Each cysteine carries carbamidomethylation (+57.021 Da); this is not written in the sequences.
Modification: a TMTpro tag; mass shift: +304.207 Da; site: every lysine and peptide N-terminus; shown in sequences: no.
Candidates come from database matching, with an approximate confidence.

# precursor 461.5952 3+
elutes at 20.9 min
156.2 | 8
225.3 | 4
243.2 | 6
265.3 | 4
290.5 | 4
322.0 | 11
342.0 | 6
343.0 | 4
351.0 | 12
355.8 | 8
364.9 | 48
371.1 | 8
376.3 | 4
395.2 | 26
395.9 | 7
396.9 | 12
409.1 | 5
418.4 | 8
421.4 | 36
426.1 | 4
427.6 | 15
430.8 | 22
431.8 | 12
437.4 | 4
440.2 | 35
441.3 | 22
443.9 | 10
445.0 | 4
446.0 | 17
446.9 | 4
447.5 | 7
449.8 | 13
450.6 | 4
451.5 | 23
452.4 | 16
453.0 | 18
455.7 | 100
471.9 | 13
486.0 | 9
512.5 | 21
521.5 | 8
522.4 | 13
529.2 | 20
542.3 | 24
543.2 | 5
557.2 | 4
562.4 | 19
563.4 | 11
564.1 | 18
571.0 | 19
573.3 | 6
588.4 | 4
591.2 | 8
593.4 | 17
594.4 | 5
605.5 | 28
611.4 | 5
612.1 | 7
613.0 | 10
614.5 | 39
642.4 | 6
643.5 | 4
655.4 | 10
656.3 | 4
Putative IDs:
1) QGTHITVVSH (very strong, 99%)
Modified residues: only the fixed ones
Monoisotopic mass: 1381.7639 Da
Explained intensity: 38%
Cleavages seen: 7 of 9
Organism: Homo sapiens
Measured neutral mass: 1381.764 Da
Cleavage: one end was not made by the enzyme
Residues whose order the peaks leave open: Q1-T3
Peak annotations:
* 156.2 = y1
* 243.2 = y2
* 364.9 = b4(2+)
* 396.9 = y7(2+)
* 421.4 = b5(2+)
* 455.7 = p-18(3+)
* 471.9 = b6(2+)
* 521.5 = b7(2+)
* 542.3 = y5
* 543.2 = y5 13C
* 571.0 = b8(2+)
* 573.3 = b3-18
* 614.5 = b9(2+)
* 655.4 = y6
* 656.3 = y6 13C

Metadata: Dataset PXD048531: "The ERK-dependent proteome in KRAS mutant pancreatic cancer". The sample derives from Homo sapiens. Experimental condition: material: cultured cells; health: pancreatic ductal adenocarcinoma (KRAS mutant); extract: total peptides (global proteome); multiplexed conditions: SCH772984 1 uM vs vehicle (DMSO), 1 h and 24 h; fraction: 16. Proteolytic enzyme: trypsin. Fragment spectra were generated by CID and measured on Orbitrap Fusion Lumos. The fragment scans are low resolution (about ±0.5 m/z).